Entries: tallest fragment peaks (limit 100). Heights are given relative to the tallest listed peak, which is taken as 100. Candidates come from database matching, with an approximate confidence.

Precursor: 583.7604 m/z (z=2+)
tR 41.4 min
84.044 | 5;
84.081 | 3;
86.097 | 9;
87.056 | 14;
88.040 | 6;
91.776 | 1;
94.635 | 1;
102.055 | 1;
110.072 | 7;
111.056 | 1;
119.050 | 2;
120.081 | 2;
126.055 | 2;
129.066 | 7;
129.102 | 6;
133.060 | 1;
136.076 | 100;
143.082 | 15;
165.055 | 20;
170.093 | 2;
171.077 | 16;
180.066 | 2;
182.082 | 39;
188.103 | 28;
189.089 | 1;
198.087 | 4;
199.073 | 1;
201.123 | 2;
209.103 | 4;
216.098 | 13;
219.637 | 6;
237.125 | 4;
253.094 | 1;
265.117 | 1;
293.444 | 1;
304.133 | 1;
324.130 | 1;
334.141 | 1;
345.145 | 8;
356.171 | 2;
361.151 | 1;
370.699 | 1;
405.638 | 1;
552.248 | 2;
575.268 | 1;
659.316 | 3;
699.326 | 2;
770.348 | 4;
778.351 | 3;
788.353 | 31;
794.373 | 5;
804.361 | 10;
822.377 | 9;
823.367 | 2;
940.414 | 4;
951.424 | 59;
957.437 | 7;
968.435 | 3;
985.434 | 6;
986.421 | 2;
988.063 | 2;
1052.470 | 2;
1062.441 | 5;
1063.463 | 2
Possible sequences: {"NTYERGTYY": "99%"}
Modified residues: none
Formula: C52H71N13O18
Precursor error: +1.9 ppm
Matched intensity: 67%
Backbone bonds with an ion: 6 of 8
Protein: CCR4-NOT transcription complex subunit 2 (CNOT2, Q9NZN8)
Protein's organism: Homo sapiens
Residues the ladder does not order: R5-T7
Ion assignments: 84.044 [imm. E-18] | 87.056 [a1] | 102.055 [imm. E] | 136.076 [imm. Y] | 182.082 [y1] | 188.103 [a2] | 198.087 [b2-18] | 199.073 [b2-17] | 216.098 [b2] | 237.125 [TY-28 internal] | 265.117 [TY internal] | 345.145 [y2] | 361.151 [b3-18] | 659.316 [y5] | 770.348 [y6-18] | 788.353 [y6] | 804.361 [b7-18] | 822.377 [b7] | 951.424 [y7] | 985.434 [b8] | 1052.470 [y8]

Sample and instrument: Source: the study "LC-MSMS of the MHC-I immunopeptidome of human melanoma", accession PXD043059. Organism of origin: Homo sapiens. Recorded for this sample: extract: MHC class I immunoprecipitated peptides. Peptides analyzed as is, no protease digest. Mass spectrometer: orbitrap.